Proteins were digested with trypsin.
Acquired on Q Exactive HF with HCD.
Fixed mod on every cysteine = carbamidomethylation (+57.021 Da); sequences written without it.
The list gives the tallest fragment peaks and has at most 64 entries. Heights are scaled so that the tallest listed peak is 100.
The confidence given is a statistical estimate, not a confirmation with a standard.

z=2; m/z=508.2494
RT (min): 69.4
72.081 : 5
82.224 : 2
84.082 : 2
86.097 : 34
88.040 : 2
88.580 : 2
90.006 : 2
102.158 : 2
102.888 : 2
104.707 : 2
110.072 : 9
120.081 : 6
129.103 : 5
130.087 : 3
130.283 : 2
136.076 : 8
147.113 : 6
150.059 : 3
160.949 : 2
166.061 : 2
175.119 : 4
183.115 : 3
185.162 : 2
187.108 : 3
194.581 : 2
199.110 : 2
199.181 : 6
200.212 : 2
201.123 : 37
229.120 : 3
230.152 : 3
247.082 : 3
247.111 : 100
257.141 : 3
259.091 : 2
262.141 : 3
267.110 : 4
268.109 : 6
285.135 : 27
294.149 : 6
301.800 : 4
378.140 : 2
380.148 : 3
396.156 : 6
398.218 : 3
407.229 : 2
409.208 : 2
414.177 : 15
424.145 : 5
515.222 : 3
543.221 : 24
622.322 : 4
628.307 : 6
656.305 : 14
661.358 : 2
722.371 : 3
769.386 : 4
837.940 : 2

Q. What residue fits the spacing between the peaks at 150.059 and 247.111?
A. That is a gap of 97.052, so it matches proline (P) (residue mass 97.053).

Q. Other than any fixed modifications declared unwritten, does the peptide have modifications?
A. Modifications to report: none.

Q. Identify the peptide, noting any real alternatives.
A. FHEEILPM - almost certain, 98%

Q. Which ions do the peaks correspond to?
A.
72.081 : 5 ?
82.224 : 2 ?
84.082 : 2 ?
86.097 : 34 imm. L/I
88.040 : 2 ?
88.580 : 2 ?
90.006 : 2 ?
102.158 : 2 ?
102.888 : 2 ?
104.707 : 2 ?
110.072 : 9 imm. H
120.081 : 6 imm. F
129.103 : 5 ?
130.087 : 3 ?
130.283 : 2 ?
136.076 : 8 ?
147.113 : 6 ?
150.059 : 3 y1+
160.949 : 2 ?
166.061 : 2 ?
175.119 : 4 ?
183.115 : 3 ?
185.162 : 2 ?
187.108 : 3 ?
194.581 : 2 ?
199.110 : 2 ?
199.181 : 6 ?
200.212 : 2 ?
201.123 : 37 ?
229.120 : 3 ?
230.152 : 3 ?
247.082 : 3 ?
247.111 : 100 y2+
257.141 : 3 a2+
259.091 : 2 internal EE
262.141 : 3 ?
267.110 : 4 internal HE
268.109 : 6 ?
285.135 : 27 b2+
294.149 : 6 ?
301.800 : 4 ?
378.140 : 2 ?
380.148 : 3 ?
396.156 : 6 ?
398.218 : 3 ?
407.229 : 2 ?
409.208 : 2 ?
414.177 : 15 b3+
424.145 : 5 ?
515.222 : 3 a4+
543.221 : 24 b4+
622.322 : 4 ?
628.307 : 6 a5+
656.305 : 14 b5+
661.358 : 2 ?
722.371 : 3 ?
769.386 : 4 b6+
837.940 : 2 ?

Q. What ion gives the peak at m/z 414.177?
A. The ion b3+ gives the peak at m/z 414.177; it corresponds to the first 3 residues (FHE), charge 1+.